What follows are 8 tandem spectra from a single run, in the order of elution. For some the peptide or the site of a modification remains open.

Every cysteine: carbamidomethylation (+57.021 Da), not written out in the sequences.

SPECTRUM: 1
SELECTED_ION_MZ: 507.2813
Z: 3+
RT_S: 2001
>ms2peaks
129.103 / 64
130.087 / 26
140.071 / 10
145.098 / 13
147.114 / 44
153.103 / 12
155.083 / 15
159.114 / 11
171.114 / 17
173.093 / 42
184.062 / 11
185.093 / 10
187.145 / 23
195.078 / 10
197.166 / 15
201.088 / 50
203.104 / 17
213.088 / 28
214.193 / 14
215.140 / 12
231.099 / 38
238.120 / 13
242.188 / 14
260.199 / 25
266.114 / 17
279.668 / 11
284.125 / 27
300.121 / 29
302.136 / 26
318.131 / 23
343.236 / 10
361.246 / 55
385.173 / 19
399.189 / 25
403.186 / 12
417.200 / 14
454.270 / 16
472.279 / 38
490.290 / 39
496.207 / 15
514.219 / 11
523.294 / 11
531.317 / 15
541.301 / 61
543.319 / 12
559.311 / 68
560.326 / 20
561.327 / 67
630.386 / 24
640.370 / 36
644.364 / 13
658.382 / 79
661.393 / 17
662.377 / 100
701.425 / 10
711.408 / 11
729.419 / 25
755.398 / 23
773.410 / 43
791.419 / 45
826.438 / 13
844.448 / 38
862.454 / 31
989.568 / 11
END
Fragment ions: 147.114 -> y1+ +K, 260.199 -> y2+ +I, 361.246 -> y3+ +T, 490.290 -> y4+ +Q[Deamidated], 561.327 -> y5+ +A, 662.377 -> y6+ +T, 791.419 -> y7+ +E, 862.454 -> y8+ +A, 242.188 -> b2+ +KI, 343.236 -> b3+ +T, 472.279 -> b4+ +E, 559.311 -> b5+ +S, 658.382 -> b6+ +V, 729.419 -> b7+ +A, 129.103 -> y1-H2O+, 130.087 -> y1-NH3+, 543.319 -> y5-H2O+, 644.364 -> y6-H2O+, 773.410 -> y7-H2O+, 844.448 -> y8-H2O+, 454.270 -> b4-H2O+, 541.301 -> b5-H2O+, 640.370 -> b6-H2O+, 711.408 -> b7-H2O+, 214.193 -> a2+, 531.317 -> a5+, 630.386 -> a6+, 701.425 -> a7+, 145.098 -> internal-TA-CO, 155.083 -> internal-TA-H2O, 171.114 -> internal-VA, 173.093 -> internal-TA, 187.145 -> internal-IT-CO, 201.088 -> internal-AE, 203.104 -> internal-TE-CO, 213.088 -> internal-TE-H2O, 215.140 -> internal-IT, 231.099 -> internal-TE, 284.125 -> internal-AET-H2O, 300.121 -> internal-TES-H2O, 302.136 -> internal-AET, 318.131 -> internal-TES, 403.186 -> internal-TAQ[Deamidated]T, 417.200 -> internal-TESV
Proposed sequence: KITESVAETAQ[Deamidated]TIK
Conf.: very strong
Lower-ranked matches: none in contention
Backbone bonds with an ion: 12 of 13
Observed mass: 1518.822 Da

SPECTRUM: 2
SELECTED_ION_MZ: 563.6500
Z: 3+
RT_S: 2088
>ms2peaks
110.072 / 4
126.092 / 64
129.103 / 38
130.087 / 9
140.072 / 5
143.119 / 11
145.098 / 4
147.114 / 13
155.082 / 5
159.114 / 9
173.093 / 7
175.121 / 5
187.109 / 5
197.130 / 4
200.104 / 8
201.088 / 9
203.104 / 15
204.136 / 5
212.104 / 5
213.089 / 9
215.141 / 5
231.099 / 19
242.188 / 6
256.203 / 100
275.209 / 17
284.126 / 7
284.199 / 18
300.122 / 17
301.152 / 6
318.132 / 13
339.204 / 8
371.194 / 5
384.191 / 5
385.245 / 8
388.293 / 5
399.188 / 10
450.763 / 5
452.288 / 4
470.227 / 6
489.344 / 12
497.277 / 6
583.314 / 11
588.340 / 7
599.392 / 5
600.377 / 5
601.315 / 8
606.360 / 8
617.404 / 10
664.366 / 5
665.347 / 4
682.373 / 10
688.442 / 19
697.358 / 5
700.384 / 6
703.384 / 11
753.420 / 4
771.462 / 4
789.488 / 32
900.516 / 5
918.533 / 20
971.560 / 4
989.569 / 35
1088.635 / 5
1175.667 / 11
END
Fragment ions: 147.114 -> y1+ +K, 275.209 -> y2+ +K, 388.293 -> y3+ +I, 489.344 -> y4+ +T, 617.404 -> y5+ +Q, 688.442 -> y6+ +A, 789.488 -> y7+ +T, 918.533 -> y8+ +E, 989.569 -> y9+ +A, 1088.635 -> y10+ +V, 1175.667 -> y11+ +S, 588.340 -> y11++, 703.384 -> y13++ +TE, 284.199 -> b2+ +[Acetyl]-KI, 385.245 -> b3+ +T, 601.315 -> b5+ +ES, 700.384 -> b6+ +V, 129.103 -> y1-H2O+, 130.087 -> y1-NH3+, 599.392 -> y5-H2O+, 600.377 -> y5-NH3+, 900.516 -> y8-H2O+, 450.763 -> y8-H2O++, 971.560 -> y9-H2O+, 583.314 -> b5-H2O+, 682.373 -> b6-H2O+, 753.420 -> b7-H2O+, 143.119 -> a1+, 256.203 -> a2+, 145.098 -> internal-TA-CO, 155.082 -> internal-TA-H2O, 159.114 -> internal-SV-CO, 173.093 -> internal-TA, 187.109 -> internal-SV, 197.130 -> internal-IT-H2O, 200.104 -> internal-AQ, 201.088 -> internal-AE, 203.104 -> internal-TE-CO, 213.089 -> internal-TE-H2O, 215.141 -> internal-IT, 231.099 -> internal-TE, 242.188 -> internal-IK, 300.122 -> internal-TES-H2O, 301.152 -> internal-TAQ, 318.132 -> internal-TES
Proposed sequence: [Acetyl]-KITESVAETAQTIKK
Conf.: strong
Lower-ranked matches: none in contention
Backbone bonds with an ion: 13 of 14
Observed mass: 1687.928 Da

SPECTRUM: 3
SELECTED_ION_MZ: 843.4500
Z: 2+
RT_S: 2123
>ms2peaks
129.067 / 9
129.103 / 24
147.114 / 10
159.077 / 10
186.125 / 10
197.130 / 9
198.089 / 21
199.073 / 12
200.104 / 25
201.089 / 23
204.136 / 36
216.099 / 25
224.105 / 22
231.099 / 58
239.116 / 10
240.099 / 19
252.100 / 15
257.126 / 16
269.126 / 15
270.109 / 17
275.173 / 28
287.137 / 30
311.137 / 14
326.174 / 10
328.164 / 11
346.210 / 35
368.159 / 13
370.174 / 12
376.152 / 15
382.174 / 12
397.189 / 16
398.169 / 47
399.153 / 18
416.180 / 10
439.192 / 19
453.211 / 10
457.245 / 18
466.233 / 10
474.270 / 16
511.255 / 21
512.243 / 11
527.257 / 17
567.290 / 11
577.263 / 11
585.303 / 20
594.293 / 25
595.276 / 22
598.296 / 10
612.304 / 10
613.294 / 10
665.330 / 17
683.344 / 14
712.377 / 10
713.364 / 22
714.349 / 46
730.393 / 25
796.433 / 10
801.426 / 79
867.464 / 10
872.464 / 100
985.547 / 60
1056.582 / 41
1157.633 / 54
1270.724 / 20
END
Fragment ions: 147.114 -> y1+ +K, 204.136 -> y2+ +G, 275.173 -> y3+ +A, 346.210 -> y4+ +A, 474.270 -> y5+ +Q, 730.393 -> y7+ +QQ, 801.426 -> y8+ +A, 872.464 -> y9+ +A, 985.547 -> y10+ +L, 1056.582 -> y11+ +A, 1157.633 -> y12+ +T, 1270.724 -> y13+ +L, 216.099 -> b2+ +QS, 287.137 -> b3+ +A, 416.180 -> b4+ +Q[Deamidated], 129.103 -> y1-H2O+, 186.125 -> y2-H2O+, 457.245 -> y5-NH3+, 585.303 -> y6-NH3+, 713.364 -> y7-NH3+, 198.089 -> b2-H2O+, 199.073 -> b2-NH3+, 269.126 -> b3-H2O+, 270.109 -> b3-NH3+, 398.169 -> b4-H2O+, 399.153 -> b4-NH3+, 511.255 -> b5-H2O+, 512.243 -> b5-NH3+, 612.304 -> b6-H2O+, 683.344 -> b7-H2O+, 867.464 -> b9-H2O+, 129.067 -> internal-AG, 159.077 -> internal-SA, 200.104 -> internal-AQ, 201.089 -> internal-AQ[Deamidated], 257.126 -> internal-QQ, 328.164 -> internal-AQQ
Proposed sequence: QSAQ[Deamidated]LTALAAQQQAAGK
Conf.: very strong
Lower-ranked matches: none in contention
Backbone bonds with an ion: 14 of 16
Observed mass: 1684.885 Da

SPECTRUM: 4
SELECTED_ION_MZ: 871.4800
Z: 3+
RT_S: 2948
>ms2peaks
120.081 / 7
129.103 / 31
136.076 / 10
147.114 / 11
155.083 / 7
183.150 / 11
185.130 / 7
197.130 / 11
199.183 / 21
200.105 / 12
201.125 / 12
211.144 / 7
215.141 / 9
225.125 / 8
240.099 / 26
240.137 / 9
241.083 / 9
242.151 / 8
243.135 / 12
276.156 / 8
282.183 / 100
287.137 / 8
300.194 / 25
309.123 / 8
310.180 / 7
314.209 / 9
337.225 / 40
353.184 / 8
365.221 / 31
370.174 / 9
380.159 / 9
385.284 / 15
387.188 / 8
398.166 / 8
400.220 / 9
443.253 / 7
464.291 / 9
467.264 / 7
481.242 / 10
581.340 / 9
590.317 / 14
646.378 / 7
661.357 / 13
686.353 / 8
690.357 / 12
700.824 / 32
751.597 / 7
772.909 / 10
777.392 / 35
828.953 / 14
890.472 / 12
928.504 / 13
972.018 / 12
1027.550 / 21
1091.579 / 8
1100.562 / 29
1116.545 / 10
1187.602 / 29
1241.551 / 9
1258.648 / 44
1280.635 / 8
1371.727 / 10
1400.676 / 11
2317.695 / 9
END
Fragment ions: 147.114 -> y1+ +K, 276.156 -> y2+ +E, 590.317 -> y5+ +GKE, 661.357 -> y6+ +A, 1116.545 -> y10+, 1187.602 -> y11+ +A, 1258.648 -> y12+ +A, 1371.727 -> y13+ +L, 686.353 -> y13++, 828.953 -> y16++ +LTA, 928.504 -> y18++ +AQ, 972.018 -> y19++ +S, 300.194 -> b3+ +VSL, 129.103 -> y1-H2O+, 387.188 -> y3-H2O+, 1091.579 -> y21-H2O++, 282.183 -> b3-H2O+, 200.105 -> internal-AAG, 287.137 -> internal-SAQ, 314.209 -> internal-SLI, 400.220 -> internal-SAQL
Proposed sequence: VSLIKQ[Deamidated]SAQLTALAAQQQAAGKEEK
Conf.: moderate
Lower-ranked matches: VSLIKQSAQLTALAAQQQAAGKEEK picked at isotope +1 (very weak)
Either deamidation, or the instrument picked a heavier isotope.
Observed mass: 2611.418 Da

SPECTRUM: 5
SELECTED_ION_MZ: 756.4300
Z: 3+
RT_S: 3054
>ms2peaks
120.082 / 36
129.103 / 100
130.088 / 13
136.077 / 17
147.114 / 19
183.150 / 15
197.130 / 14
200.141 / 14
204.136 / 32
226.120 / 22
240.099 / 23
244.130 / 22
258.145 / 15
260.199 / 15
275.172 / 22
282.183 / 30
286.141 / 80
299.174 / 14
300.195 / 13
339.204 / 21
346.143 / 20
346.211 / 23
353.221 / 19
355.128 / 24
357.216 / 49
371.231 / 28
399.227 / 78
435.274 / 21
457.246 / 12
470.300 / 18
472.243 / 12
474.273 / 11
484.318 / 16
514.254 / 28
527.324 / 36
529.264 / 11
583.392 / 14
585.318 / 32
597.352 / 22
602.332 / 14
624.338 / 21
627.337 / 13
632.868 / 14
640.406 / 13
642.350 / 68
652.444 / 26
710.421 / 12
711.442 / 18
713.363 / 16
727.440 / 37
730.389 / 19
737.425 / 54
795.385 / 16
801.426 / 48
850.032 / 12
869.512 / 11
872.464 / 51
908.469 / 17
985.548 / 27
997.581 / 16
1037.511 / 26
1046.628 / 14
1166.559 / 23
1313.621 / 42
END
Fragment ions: 147.114 -> y1+ +K, 204.136 -> y2+ +G, 275.172 -> y3+ +A, 346.211 -> y4+ +A, 474.273 -> y5+ +Q, 602.332 -> y6+ +Q, 730.389 -> y7+ +Q, 801.426 -> y8+ +A, 872.464 -> y9+ +A, 985.548 -> y10+ +L, 583.392 -> b5+, 711.442 -> b6+ +Q, 869.512 -> b8+ +SA, 997.581 -> b9+ +Q, 129.103 -> y1-H2O+, 130.088 -> y1-NH3+, 258.145 -> y3-NH3+, 457.246 -> y5-NH3+, 713.363 -> y7-NH3+, 597.352 -> b11-H2O++, 632.868 -> b12-H2O++, 357.216 -> internal-TALA
Proposed sequence: [Acetyl]-VSLIKQSAQLTALAAQQQAAGK
Conf.: moderate
Lower-ranked matches: VSLIK[Acetyl]QSAQLTALAAQQQAAGK (very weak)
Same sequence; the site is what is uncertain.
Observed mass: 2266.268 Da

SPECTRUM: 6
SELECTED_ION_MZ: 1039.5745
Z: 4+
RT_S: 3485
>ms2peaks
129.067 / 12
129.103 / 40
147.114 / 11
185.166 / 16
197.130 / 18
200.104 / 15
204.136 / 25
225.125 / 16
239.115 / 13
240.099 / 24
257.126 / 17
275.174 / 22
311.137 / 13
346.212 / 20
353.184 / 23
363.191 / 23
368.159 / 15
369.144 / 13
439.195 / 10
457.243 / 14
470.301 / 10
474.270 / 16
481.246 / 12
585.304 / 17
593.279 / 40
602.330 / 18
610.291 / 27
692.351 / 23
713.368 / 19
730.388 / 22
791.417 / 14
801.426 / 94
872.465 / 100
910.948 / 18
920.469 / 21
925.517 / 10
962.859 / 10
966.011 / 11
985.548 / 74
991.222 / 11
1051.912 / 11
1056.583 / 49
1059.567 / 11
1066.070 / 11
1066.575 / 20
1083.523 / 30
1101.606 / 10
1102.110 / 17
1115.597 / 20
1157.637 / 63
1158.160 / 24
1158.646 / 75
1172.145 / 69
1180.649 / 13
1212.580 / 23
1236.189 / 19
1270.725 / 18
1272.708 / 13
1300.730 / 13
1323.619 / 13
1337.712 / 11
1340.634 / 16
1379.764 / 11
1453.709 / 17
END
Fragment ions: 147.114 -> y1+ +K, 204.136 -> y2+ +G, 275.174 -> y3+ +A, 346.212 -> y4+ +A, 474.270 -> y5+ +Q, 602.330 -> y6+ +Q, 730.388 -> y7+ +Q, 801.426 -> y8+ +A, 872.465 -> y9+ +A, 985.548 -> y10+ +L, 1056.583 -> y11+ +A, 1157.637 -> y12+ +T, 1270.725 -> y13+ +L, 470.301 -> b4+, 966.011 -> b14++, 1115.597 -> b17++ +VSL, 1172.145 -> b18++ +I, 1236.189 -> b19++ +K, 129.103 -> y1-H2O+, 457.243 -> y5-NH3+, 585.304 -> y6-NH3+, 713.368 -> y7-NH3+, 185.166 -> a2+, 129.067 -> internal-AG, 200.104 -> internal-AQ, 257.126 -> internal-QQ, 1158.646 -> y12+ M+1
Proposed sequence: LVKEEVFWRNYFYRVSLIKQSAQLTALAAQQQAAGK
Conf.: very strong
Lower-ranked matches: none in contention
Backbone bonds with an ion: 18 of 35
Observed mass: 4154.269 Da

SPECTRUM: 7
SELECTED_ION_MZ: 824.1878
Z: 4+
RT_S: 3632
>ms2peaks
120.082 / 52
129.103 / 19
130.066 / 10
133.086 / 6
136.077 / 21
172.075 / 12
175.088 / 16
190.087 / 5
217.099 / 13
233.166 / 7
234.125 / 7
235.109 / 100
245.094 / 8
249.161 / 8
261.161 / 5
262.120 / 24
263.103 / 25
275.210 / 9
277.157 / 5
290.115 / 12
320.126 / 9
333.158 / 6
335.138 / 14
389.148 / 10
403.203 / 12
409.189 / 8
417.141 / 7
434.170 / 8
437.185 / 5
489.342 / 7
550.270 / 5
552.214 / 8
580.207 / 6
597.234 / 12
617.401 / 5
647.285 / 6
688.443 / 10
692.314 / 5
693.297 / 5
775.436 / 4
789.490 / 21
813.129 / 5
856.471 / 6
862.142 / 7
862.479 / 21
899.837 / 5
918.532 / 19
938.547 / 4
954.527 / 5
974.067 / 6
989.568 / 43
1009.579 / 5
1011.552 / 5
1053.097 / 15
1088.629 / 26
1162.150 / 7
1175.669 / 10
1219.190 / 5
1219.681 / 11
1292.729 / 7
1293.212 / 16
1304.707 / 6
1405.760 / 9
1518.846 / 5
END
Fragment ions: 275.210 -> y2+ +KK, 489.342 -> y4+ +TI, 617.401 -> y5+ +Q, 688.443 -> y6+ +A, 789.490 -> y7+ +T, 918.532 -> y8+ +E, 989.568 -> y9+ +A, 1088.629 -> y10+ +V, 1175.669 -> y11+ +S, 1304.707 -> y12+ +E, 1405.760 -> y13+ +T, 1518.846 -> y14+ +I, 938.547 -> y17++ +TKK, 974.067 -> y18++ +A, 1009.579 -> y19++ +A, 1053.097 -> y20++ +S, 1162.150 -> y22++ +FA, 813.129 -> y23+++ +N, 862.142 -> y24+++ +F, 899.837 -> y25+++ +L, 263.103 -> b2+ +DF, 320.126 -> b3+ +G, 434.170 -> b4+ +N, 597.234 -> b5+ +Y, 129.103 -> y1-H2O+, 245.094 -> b2-H2O+, 417.141 -> b4-NH3+, 580.207 -> b5-NH3+, 692.314 -> b6-H2O+, 693.297 -> b6-NH3+, 235.109 -> a2+, 233.166 -> internal-LF-CO, 234.125 -> internal-FN-CO, 249.161 -> internal-YL-CO, 261.161 -> internal-LF, 262.120 -> internal-FN, 277.157 -> internal-YL, 333.158 -> internal-NFA, 335.138 -> internal-GNY, 409.189 -> internal-FNF, 120.082 -> F immonium, 136.077 -> Y immonium, 862.479 -> y24+++ M+1
Proposed sequence: DFGNYLFNFASAATKKITESVAETAQTIKK
Conf.: very strong
Lower-ranked matches: none in contention
Backbone bonds with an ion: 23 of 29
Observed mass: 3292.722 Da

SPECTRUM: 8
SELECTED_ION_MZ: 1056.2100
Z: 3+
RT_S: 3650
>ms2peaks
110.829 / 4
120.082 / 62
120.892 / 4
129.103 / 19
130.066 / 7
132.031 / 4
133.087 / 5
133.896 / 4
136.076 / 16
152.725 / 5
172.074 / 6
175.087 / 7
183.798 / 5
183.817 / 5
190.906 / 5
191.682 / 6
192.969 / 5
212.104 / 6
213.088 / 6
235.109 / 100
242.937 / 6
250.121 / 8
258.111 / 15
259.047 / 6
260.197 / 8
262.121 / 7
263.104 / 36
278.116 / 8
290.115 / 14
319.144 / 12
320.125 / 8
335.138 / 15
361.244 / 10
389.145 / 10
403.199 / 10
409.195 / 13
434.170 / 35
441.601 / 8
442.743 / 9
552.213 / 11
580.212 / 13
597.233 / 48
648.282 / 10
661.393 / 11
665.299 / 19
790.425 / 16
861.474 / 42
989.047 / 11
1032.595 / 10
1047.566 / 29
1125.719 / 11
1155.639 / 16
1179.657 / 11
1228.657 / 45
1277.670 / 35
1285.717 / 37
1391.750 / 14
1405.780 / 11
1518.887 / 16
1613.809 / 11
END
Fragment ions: 260.197 -> y2+ +IK, 361.244 -> y3+ +T, 661.393 -> y6+ +TAQ, 790.425 -> y7+ +E, 861.474 -> y8+ +A, 1047.566 -> y10+ +SV, 1277.670 -> y12+ +TE, 989.047 -> y19++, 1228.657 -> y23++, 263.104 -> b2+ +DF, 320.125 -> b3+ +G, 434.170 -> b4+ +N, 597.233 -> b5+ +Y, 129.103 -> y1-H2O+, 580.212 -> b5-NH3+, 235.109 -> a2+, 250.121 -> internal-NY-CO, 262.121 -> internal-FN, 278.116 -> internal-NY, 335.138 -> internal-GNY, 120.082 -> F immonium, 136.076 -> Y immonium
Proposed sequence: DFGNYLFNFASAATKKITESVAETAQTIK picked at isotope +1
Conf.: strong
Lower-ranked matches: DFGNYLFN[Deamidated]FASAATKKITESVAETAQTIK (very weak)
Either deamidation, or the instrument picked a heavier isotope.
Backbone bonds with an ion: 13 of 28
Observed mass: 3165.608 Da (M+1 peak)

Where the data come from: The sample was prepared from Homo sapiens. Proteolysis was carried out with trypsin. Tandem mass spectra were obtained by HCD.